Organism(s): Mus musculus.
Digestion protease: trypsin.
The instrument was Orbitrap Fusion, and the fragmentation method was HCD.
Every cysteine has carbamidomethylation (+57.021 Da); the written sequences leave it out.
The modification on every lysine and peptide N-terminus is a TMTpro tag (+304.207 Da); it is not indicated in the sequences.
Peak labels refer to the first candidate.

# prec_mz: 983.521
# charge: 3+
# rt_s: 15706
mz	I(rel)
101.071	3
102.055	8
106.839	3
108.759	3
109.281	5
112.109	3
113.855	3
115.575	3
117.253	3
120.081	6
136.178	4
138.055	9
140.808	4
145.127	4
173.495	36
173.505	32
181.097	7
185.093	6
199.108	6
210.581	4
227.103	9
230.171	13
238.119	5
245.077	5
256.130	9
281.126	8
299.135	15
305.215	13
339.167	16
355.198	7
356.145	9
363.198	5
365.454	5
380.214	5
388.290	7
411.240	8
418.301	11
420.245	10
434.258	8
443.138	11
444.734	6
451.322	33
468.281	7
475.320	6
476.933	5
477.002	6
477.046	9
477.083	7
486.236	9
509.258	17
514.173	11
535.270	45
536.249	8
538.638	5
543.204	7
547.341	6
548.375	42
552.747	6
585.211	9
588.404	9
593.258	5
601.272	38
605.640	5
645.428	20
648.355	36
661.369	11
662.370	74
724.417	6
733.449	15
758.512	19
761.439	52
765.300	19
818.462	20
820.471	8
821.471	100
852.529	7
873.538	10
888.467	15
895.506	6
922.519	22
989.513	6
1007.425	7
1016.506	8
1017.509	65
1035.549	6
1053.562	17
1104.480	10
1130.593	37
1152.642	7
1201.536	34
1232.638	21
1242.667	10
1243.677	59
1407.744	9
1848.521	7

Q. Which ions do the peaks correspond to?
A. 451.322: y1 +K | 724.417: y4 +GSE | 821.471: y5 +P | 411.240: y5^2 | 922.519: y6 +T | 1053.562: y7 +M | 1407.744: y11 | 434.258: b1 +E | 547.341: b2 +L | 662.370: b3 +D | 888.467: b5 +PE | 1017.509: b6 +E | 1130.593: b7 +I | 1243.677: b8 +L | 1035.549: y7-H2O | 989.513: a6 | 238.119: PSA-H2O internal | 256.130: PSA internal | 281.126: PSN-H2O internal | 299.135: PSN internal | 355.198: PSAV internal | 356.145: PEE internal | 486.236: PSAVM internal | 102.055: E immonium | 305.215: tag ion

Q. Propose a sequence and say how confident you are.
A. ELDPEEILPSNPSAVMTPGSEK
Confidence: firm